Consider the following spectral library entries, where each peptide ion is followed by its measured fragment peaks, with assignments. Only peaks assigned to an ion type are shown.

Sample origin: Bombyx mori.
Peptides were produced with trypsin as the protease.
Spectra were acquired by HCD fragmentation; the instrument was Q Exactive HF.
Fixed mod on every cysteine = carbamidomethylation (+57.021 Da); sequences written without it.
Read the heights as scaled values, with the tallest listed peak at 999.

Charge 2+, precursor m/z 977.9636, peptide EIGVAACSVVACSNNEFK
120.081	289	imm F
129.103	756	y1-H2O
130.087	129	y1-NH3
133.043	197	imm C(cam)
147.113	222	y1
215.140	376	a2
225.124	275	b2-H2O
228.135	177	internal-GVA
243.134	150	b2
282.146	158	b3-H2O
294.182	155	y2
300.156	305	b3
371.230	147	a4
381.214	305	b4-H2O
399.225	147	b4
452.252	292	b5-H2O
470.262	144	b5
523.290	147	b6-H2O
541.300	129	b6
651.313	134	y5
738.344	350	y6
887.430	130	b9
898.373	499	y7
969.408	999	y8
1068.481	783	y9
1167.548	278	y10
1254.582	460	y11
1414.612	539	y12
1485.650	472	y13
1556.688	527	y14
Est. probability: 99%

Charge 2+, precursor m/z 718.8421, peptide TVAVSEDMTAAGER
129.066	56	internal-AG
143.082	36	internal-AA
143.118	247	internal-VA-CO
145.097	37	internal-TA-CO
155.082	56	internal-TA-H2O
158.093	48	y1-NH3
159.077	33	internal-GE-CO
169.097	34	internal-VS-H2O
171.113	88	internal-VA
173.092	32	internal-TA
173.129	715	a2
175.119	217	y1
183.113	30	b2-H2O
187.071	29	internal-GE
187.108	61	internal-VS
189.087	36	internal-SE-CO
199.072	38	internal-SE-H2O
201.124	512	b2
217.083	44	internal-SE
226.119	53	internal-TAA-H2O
240.135	41	internal-AVS-H2O
244.129	30	internal-TAA
254.150	31	b3-H2O
258.145	49	internal-AVS
272.161	473	b3
287.136	50	y2-NH3
332.109	30	internal-SED
343.235	66	a4
361.184	65	y3
371.230	95	b4
432.220	74	y4
503.259	79	y5
604.306	122	y6
618.781	64	y12++
702.337	30	b7
709.835	42	prec-H2O++
710.338	43	prec-H2O++ 13C
735.345	182	y7
850.374	259	y8
979.414	221	y9
1048.436	47	y10-H2O
1066.449	999	y10
1165.518	280	y11
1218.534	28	y12-H2O
1236.555	504	y12
Est. probability: 99%

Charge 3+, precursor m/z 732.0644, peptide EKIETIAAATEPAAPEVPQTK
129.102	265	y1-H2O
130.086	50	y1-NH3
141.102	170	internal-PA-CO
143.082	45	internal-AA
147.113	92	y1
169.097	328	internal-PA
199.108	50	internal-EP-CO
213.088	65	internal-ET-H2O
215.139	34	internal-TI
226.119	161	internal-PQ
227.103	126	internal-EP
231.098	53	internal-ET
240.135	314	b2-H2O
248.161	106	y2
258.145	53	b2
315.167	43	internal-AAAT
326.172	112	internal-PEV
327.167	58	internal-PQT
371.229	35	b3
399.722	323	y7++
435.241	69	y8++
455.262	51	y4-H2O
466.231	35	internal-PAAPE
473.273	671	y4
505.781	69	b10-H2O++
519.286	519	y10++
565.300	93	internal-PAAPEV
570.302	99	b11-H2O++
572.342	119	y5
579.308	45	b11++
654.348	44	b13-H2O++
663.355	49	b13++
696.398	51	b6-H2O
698.872	56	b14++
701.386	69	y6
714.407	69	b6
726.389	39	prec-NH3+++
767.432	63	b7-H2O
785.443	88	b7
798.437	999	y7
838.475	55	b8-H2O
856.481	121	b8
869.475	218	y8
909.510	48	b9-H2O
927.516	127	b9
940.513	123	y9
1010.555	105	b10-H2O
1028.567	77	b10
1037.565	712	y10
1139.598	123	b11-H2O
1157.608	255	b11
1166.610	42	y11
1396.734	63	b14
Est. probability: 99%

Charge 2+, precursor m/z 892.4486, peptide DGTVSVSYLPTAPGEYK
127.087	77	internal-PG-CO
129.103	441	y1-H2O
130.087	137	y1-NH3
136.076	534	imm Y
141.103	89	internal-AP-CO
147.113	218	y1
155.082	87	internal-PG
159.077	70	internal-GT
169.098	68	internal-AP
171.113	59	internal-PT-CO
173.093	59	internal-TA
173.129	103	internal-TV-CO
181.097	68	internal-PT-H2O
183.113	73	internal-TV-H2O
187.108	76	internal-VS
199.108	61	internal-PT
201.124	121	internal-TV
226.119	68	internal-APG
240.135	62	internal-GTV-H2O
256.094	210	b3-H2O
258.146	53	internal-GTV
270.145	64	internal-PTA
274.105	186	b3
284.125	86	internal-PGE
310.177	102	y2
327.167	70	internal-TAPG
355.162	136	b4-H2O
373.171	59	b4
442.196	128	b5-H2O
541.264	80	b6-H2O
593.295	659	y5
664.333	124	y6
791.359	73	b8-H2O
862.434	999	y8
883.441	73	prec-H2O++
904.449	113	b9-H2O
922.458	92	b9
975.519	296	y9
1138.584	198	y10
1225.614	540	y11
1324.689	145	y12
1411.714	256	y13
Est. probability: 99%

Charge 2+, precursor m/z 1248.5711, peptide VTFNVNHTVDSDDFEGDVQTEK
120.081	638	imm F
129.102	453	y1-H2O
130.087	267	y1-NH3
147.113	548	y1
173.129	180	a2
186.124	86	internal-NV-CO
201.124	261	b2
212.104	149	internal-QT-H2O
214.119	90	internal-NV
228.135	142	internal-VQ
230.114	107	internal-QT
231.099	83	internal-TE
252.110	190	internal-NH
258.145	316	y2-H2O
262.119	284	internal-FN
276.156	295	y2
330.182	233	b3-H2O
359.193	91	y3-H2O
361.188	80	internal-FNV
363.167	161	internal-TFN
377.204	957	y3
449.168	83	internal-DFEG
462.236	489	b4
487.252	306	y4-H2O
488.235	358	y4-NH3
505.263	640	y4
533.311	110	a5
544.277	88	b5-NH3
561.305	272	b5
604.331	877	y5
658.324	81	b6-NH3
675.347	133	b6
719.358	138	y6
722.823	124	b13++
776.381	661	y7
784.412	297	a7
794.398	88	b7-H2O
795.383	99	b7-NH3
812.407	523	b7
885.461	82	a8
895.444	185	b8-H2O
902.388	93	y16-H2O++
905.423	228	y8
911.395	118	y16++
913.455	443	b8
946.901	108	b17++
994.513	199	b9-H2O
1012.524	340	b9
1052.492	547	y9
1074.973	109	y19++
1110.530	109	b10-NH3
1127.551	558	b10
1148.508	107	y20++
1167.520	357	y10
1199.030	83	y21++
1214.592	98	b11
1239.561	529	prec-H2O++
1240.058	999	prec-NH3++
1282.549	120	y11
1329.609	237	b12
1369.578	529	y12
1427.611	115	b13-NH3
1444.636	411	b13
1484.605	454	y13
1583.674	332	y14
1591.705	165	b14
1684.721	418	y15
1720.751	214	b15
1821.780	208	y16
1875.781	112	b17-NH3
1892.797	340	b17
1935.823	178	y17
1991.863	138	b18
Est. probability: 99%